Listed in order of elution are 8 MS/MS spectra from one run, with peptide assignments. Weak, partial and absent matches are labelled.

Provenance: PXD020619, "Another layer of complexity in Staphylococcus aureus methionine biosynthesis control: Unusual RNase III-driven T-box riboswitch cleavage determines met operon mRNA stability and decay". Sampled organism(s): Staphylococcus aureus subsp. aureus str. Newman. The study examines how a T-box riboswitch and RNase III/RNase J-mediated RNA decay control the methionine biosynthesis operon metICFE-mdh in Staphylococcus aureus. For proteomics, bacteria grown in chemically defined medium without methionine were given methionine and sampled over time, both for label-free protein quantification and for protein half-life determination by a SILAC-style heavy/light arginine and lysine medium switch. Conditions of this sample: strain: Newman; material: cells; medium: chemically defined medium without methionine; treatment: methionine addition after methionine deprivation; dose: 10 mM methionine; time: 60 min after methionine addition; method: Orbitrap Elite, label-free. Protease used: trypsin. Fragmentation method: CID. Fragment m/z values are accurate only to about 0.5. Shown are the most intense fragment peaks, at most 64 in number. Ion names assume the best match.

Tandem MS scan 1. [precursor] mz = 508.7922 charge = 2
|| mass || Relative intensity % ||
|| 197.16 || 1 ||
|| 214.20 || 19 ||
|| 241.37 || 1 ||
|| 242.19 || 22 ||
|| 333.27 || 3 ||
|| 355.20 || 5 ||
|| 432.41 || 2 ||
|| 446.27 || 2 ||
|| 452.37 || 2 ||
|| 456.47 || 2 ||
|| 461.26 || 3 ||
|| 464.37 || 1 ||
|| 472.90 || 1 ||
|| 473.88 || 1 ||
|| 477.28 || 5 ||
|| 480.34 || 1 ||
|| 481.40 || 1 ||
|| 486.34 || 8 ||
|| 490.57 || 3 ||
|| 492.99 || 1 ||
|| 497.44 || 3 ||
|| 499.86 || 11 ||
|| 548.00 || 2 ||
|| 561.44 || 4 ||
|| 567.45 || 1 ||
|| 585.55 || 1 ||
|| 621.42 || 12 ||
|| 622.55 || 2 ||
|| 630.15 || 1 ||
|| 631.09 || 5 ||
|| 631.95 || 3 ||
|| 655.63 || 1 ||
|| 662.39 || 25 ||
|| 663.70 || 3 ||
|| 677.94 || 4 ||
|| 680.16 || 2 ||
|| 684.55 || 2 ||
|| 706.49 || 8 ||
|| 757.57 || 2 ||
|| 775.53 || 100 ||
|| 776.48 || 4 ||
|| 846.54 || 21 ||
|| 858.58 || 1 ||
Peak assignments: 214.20 a2, 242.19 b2, 333.27 y2, 355.20 b3, 456.47 b4, 499.86 p-H2O 2+, 561.44 y4, 662.39 y5, 684.55 b6, 775.53 y6, 776.48 y6 iso1, 846.54 y7
Peptide call: [Carbamidomethyl]-IALTEVWK [fair]

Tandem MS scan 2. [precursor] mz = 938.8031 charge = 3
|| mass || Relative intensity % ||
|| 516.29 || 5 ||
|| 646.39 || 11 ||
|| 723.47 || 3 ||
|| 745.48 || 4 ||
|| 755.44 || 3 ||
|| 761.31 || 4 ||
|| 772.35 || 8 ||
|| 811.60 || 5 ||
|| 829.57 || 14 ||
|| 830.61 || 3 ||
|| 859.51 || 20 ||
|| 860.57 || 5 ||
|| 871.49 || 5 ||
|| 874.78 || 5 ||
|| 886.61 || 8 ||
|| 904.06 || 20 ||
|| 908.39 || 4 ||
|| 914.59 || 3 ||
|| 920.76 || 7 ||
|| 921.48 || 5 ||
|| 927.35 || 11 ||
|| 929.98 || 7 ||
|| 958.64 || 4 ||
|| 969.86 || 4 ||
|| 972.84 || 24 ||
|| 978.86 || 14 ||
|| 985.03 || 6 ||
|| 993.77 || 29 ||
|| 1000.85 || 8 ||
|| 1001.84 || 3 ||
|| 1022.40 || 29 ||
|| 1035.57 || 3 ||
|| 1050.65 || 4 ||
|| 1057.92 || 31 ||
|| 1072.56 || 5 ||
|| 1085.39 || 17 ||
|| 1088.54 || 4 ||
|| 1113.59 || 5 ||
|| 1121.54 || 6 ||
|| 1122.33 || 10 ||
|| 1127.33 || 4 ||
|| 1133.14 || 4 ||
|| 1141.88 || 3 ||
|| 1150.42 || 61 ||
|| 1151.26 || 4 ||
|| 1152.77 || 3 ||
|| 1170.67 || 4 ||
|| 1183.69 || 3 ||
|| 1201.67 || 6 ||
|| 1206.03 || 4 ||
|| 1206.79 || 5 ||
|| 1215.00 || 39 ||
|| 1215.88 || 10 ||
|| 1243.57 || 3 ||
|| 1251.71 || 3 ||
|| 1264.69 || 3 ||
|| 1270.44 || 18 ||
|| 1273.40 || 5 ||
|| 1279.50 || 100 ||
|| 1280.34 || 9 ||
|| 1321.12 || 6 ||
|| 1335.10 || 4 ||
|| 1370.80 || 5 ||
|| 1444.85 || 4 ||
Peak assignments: 646.39 y5, 745.48 y6, 829.57 b7, 830.61 b7 iso1, 859.51 y7, 860.57 y7 iso1, 958.64 y8, 978.86 b17 2+, 993.77 y17 2+, 1072.56 y9, 1085.39 b19 2+, 1170.67 b10, 1183.69 y10-H2O, 1201.67 y10, 1273.40 y22 2+, 1370.80 b12, 1444.85 y12
Peptide call: [Carbamidomethyl]-VINKSETPPFSINEENVNVDENIR [fair]

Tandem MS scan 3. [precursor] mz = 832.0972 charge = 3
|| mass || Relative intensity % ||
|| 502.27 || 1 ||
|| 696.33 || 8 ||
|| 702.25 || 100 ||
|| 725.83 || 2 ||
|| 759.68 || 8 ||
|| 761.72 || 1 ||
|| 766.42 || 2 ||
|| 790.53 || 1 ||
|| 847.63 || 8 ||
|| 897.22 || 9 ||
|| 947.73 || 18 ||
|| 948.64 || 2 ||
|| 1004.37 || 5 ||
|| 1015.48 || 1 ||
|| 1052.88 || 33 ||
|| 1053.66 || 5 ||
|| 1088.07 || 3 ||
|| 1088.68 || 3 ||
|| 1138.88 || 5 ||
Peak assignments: 702.25 b6 or y19 3+, 759.68 y21 3+, 847.63 y15 2+, 897.22 y16 2+, 947.73 y17 2+, 1004.37 y18 2+, 1052.88 y19 2+, 1088.07 y20 2+, 1138.88 y21 2+
Peptide call: W[Dioxidation]TAPLTVDETVYAQSLTDKPVK [tentative]

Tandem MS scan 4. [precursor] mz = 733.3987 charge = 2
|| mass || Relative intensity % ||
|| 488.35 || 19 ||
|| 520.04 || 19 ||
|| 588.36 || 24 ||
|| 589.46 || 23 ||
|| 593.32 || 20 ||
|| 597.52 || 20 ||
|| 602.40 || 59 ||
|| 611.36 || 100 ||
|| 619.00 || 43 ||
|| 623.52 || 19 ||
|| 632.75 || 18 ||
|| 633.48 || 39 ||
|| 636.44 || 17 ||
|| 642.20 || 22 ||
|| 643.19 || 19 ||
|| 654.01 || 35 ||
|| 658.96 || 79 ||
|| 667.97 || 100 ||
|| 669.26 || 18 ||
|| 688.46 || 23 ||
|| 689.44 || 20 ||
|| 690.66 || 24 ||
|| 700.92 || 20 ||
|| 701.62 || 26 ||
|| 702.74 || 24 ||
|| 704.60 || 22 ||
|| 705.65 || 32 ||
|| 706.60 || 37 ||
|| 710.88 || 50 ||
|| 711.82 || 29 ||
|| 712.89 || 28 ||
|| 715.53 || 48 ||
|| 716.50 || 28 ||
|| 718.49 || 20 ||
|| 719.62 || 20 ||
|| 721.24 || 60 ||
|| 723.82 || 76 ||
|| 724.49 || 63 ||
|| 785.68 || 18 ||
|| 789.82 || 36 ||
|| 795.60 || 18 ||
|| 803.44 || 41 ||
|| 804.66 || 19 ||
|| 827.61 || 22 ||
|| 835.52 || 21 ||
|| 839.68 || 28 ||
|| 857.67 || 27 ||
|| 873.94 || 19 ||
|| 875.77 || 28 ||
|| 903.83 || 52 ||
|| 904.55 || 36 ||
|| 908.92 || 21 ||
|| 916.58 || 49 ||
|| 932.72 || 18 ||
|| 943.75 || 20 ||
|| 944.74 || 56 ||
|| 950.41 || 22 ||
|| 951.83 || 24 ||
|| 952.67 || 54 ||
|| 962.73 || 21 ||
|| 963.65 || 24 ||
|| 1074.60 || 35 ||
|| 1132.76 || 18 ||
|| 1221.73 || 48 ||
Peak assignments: 633.48 y11 2+, 688.46 b6, 724.49 p-H2O 2+, 803.44 b7, 916.58 b8, 963.65 y8, 1074.60 b10, 1221.73 b11
Peptide call: SISTNK[Carbamidomethyl]DLSAFIL [tentative]; else SISTNKD[Carbamidomethyl]LSAFIL [speculative]; else [Carbamidomethyl]-SISTNKDLSAFIL [speculative]

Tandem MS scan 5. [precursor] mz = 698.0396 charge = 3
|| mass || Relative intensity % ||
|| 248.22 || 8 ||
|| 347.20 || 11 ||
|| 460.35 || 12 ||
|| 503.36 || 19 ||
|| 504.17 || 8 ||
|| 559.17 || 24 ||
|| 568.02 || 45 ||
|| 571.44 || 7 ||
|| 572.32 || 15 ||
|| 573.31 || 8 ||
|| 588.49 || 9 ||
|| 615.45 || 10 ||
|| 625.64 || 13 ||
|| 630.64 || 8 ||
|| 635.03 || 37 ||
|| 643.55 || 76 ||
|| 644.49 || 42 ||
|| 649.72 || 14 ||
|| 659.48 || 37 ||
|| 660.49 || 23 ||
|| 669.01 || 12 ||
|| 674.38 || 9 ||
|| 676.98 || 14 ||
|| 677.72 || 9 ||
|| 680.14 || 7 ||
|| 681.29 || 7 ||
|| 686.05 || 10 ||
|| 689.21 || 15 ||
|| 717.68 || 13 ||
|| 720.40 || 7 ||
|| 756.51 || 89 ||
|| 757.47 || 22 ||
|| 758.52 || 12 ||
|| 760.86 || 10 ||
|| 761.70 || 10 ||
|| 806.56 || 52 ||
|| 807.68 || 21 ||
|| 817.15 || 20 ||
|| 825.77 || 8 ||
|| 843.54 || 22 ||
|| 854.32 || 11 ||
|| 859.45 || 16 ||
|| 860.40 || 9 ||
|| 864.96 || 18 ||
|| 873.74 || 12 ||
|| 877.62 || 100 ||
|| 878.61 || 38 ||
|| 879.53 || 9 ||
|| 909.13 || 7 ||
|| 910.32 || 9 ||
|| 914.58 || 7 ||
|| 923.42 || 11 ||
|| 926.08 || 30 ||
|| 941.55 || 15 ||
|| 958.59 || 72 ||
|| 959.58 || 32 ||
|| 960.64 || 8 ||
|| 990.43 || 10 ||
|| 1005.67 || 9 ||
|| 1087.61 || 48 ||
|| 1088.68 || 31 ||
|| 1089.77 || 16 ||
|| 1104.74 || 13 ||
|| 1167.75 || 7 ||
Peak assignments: 248.22 y2, 347.20 y3, 460.35 y4, 503.36 y9 2+, 568.02 y10 2+, 571.44 y5-NH3, 572.32 b5, 588.49 y5, 615.45 a6, 625.64 y11 2+, 635.03 b12-H2O 2+, 659.48 y6, 669.01 y12 2+, 717.68 b13 2+, 756.51 b7, 757.47 b7 iso1, 806.56 y7, 807.68 y7 iso1, 817.15 b15 2+, 843.54 b8, 873.74 b16 2+, 877.62 y8, 878.61 y8 iso1, 958.59 b9, 959.58 b9 iso1, 1005.67 y9, 1087.61 b10, 1088.68 b10 iso1
Peptide call: M[Oxidation]LSE[Dehydrated]IAISDEKAFAQLVTK [tentative]; else M[Oxidation]LS[Dehydrated]EIAISDEKAFAQLVTK [tentative]

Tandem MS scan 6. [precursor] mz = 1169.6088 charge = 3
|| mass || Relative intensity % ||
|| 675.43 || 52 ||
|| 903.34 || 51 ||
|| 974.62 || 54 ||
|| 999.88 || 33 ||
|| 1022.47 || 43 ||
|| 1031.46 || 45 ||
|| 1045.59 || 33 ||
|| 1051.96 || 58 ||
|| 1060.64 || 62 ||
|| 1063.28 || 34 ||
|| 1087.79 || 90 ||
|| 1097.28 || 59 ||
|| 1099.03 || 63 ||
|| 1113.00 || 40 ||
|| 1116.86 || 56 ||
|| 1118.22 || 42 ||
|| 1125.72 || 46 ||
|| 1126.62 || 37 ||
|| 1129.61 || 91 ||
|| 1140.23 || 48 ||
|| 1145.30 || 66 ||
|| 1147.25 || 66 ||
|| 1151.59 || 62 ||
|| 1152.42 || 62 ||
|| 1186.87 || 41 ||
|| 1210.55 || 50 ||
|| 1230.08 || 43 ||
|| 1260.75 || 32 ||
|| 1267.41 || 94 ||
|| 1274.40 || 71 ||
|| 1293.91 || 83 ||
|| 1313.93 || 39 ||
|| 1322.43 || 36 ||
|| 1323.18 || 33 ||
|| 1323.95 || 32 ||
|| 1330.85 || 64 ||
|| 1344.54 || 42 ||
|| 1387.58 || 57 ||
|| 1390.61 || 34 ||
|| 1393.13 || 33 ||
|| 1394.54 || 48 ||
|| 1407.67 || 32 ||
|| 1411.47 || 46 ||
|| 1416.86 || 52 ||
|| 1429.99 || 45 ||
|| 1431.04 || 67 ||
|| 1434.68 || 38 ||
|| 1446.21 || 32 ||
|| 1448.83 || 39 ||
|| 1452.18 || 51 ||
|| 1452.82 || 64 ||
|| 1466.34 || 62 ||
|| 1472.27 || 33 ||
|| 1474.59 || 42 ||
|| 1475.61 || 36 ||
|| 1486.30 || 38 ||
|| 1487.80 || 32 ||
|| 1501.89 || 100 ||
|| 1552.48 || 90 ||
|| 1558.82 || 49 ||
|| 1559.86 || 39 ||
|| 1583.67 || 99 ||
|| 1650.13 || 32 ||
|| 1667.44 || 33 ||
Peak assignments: 675.43 y6, 974.62 y8, 1087.79 y9, 1097.28 b21 2+, 1186.87 y10, 1260.75 b13, 1267.41 b24 2+, 1274.40 y22 2+, 1330.85 y23 2+, 1387.58 y24 2+, 1416.86 b26 2+, 1429.99 y12, 1431.04 y25 2+, 1466.34 y26 2+, 1474.59 b27 2+, 1501.89 y27 2+, 1552.48 b29 2+, 1583.67 y28 2+, 1650.13 y14
Peptide call: VAGNYAASLLAQTNANK[Carbamidomethyl]LGYDQVLWLDGVEQK [tentative]; else VAGNYAASLLAQTNANKLGYD[Carbamidomethyl]QVLWLDGVEQK [speculative]

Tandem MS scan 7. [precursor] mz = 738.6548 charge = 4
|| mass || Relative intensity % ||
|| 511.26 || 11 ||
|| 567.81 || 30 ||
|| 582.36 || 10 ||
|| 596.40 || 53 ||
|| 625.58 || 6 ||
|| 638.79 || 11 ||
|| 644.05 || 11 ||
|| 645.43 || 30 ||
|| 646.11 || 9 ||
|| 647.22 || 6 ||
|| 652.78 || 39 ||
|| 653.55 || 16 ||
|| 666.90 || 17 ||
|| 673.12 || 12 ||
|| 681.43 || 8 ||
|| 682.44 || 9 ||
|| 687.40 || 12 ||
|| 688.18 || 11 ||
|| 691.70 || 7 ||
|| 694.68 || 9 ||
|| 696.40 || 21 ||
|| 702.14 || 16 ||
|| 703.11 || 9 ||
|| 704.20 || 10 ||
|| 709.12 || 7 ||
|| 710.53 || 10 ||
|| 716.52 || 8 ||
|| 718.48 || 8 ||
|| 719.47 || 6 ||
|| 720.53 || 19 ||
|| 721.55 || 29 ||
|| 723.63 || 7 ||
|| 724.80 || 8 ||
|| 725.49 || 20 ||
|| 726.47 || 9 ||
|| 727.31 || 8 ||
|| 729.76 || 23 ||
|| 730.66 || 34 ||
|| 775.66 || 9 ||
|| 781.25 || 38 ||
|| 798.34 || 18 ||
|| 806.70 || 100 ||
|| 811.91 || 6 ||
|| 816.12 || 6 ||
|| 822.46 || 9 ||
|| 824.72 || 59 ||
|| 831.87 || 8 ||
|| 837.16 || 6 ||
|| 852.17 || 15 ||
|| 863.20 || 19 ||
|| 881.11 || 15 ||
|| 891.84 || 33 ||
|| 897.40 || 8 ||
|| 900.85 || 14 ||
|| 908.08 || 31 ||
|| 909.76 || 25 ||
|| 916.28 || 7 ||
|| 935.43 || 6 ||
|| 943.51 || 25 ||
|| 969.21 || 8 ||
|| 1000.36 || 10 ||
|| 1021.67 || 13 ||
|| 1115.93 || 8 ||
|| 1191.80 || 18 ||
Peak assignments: no ion series assigned
Peptide call: unknown

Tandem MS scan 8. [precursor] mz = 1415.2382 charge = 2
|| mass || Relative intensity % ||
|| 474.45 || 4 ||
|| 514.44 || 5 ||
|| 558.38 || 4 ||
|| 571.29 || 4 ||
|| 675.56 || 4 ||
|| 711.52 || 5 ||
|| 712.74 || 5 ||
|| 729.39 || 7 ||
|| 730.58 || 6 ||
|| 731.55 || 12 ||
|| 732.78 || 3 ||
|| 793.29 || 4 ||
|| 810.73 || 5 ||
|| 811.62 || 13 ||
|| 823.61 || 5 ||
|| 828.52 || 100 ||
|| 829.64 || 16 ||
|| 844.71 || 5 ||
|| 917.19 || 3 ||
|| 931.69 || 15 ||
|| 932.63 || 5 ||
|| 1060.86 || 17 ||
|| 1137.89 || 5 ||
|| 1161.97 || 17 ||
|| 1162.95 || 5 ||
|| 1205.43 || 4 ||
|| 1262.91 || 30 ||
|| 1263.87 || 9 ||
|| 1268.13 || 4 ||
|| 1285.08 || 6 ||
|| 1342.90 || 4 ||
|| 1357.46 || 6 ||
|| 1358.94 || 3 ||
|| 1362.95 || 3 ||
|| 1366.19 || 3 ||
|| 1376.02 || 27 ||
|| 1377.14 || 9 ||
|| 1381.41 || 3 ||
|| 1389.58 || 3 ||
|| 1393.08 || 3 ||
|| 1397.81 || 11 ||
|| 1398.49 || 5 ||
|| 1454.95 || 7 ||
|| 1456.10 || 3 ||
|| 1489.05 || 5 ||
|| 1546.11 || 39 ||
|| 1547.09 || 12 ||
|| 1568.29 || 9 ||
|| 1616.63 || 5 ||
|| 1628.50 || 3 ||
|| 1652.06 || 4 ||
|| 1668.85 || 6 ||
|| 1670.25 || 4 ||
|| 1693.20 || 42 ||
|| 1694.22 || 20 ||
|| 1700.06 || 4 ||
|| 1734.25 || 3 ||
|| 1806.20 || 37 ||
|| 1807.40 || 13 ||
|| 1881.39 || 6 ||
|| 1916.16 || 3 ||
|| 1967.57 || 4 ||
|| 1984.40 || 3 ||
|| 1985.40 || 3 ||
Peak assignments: 474.45 y4, 514.44 b4, 711.52 b6-H2O, 729.39 b6, 731.55 y6, 810.73 b7-H2O, 811.62 b7-NH3, 828.52 b7, 829.64 b7 iso1, 844.71 y7, 931.69 y8, 932.63 y8 iso1, 1060.86 y9, 1137.89 b10, 1161.97 y10, 1162.95 y10 iso1, 1262.91 y11, 1263.87 y11 iso1, 1285.08 b11, 1358.94 y12-NH3, 1376.02 y12, 1377.14 y12 iso1, 1454.95 b13, 1456.10 b13 iso1, 1489.05 y13, 1546.11 y14, 1547.09 y14 iso1, 1568.29 b14, 1652.06 b15-NH3, 1693.20 y15, 1694.22 y15 iso1, 1806.20 y16, 1807.40 y16 iso1, 1881.39 b17-H2O, 1984.40 y18-H2O
Peptide call: [Carbamidomethyl]-VNDQTNVPVIFGILTTESIEQAVER [fair]